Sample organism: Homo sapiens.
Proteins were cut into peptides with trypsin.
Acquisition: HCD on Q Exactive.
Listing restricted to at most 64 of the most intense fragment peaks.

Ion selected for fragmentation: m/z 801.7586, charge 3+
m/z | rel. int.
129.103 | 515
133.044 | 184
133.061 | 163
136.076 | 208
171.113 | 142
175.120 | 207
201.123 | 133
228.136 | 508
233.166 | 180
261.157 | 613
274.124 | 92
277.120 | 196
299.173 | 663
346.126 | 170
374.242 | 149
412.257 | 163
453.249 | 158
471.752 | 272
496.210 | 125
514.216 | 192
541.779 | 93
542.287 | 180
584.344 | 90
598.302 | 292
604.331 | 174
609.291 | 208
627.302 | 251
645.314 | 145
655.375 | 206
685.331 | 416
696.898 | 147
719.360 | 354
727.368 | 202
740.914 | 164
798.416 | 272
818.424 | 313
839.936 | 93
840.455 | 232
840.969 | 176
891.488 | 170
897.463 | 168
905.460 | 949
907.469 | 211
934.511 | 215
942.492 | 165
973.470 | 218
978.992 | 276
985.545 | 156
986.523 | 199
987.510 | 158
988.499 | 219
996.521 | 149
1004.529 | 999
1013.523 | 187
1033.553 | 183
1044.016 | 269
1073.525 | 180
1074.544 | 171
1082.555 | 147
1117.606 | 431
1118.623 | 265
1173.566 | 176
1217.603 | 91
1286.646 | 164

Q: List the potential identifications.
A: INALTAASEAAC[Carbamidomethyl]LIVSVDETIKN 99%

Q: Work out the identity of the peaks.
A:
C(cam) immonium	133.044
y1	133.061
b2	228.136
y2	261.157
internal C[Carbamidomethyl]L	274.124
b3	299.173
internal DET	346.126
y3	374.242
b4	412.257
b6	584.344
y5	604.331
b7	655.375
y6	719.360
y7	818.424
y8	905.460
b10	942.492
y9-H2O	986.523
y9-NH3	987.510
y9	1004.529
b11	1013.523
y10	1117.606
b12	1173.566
b13	1286.646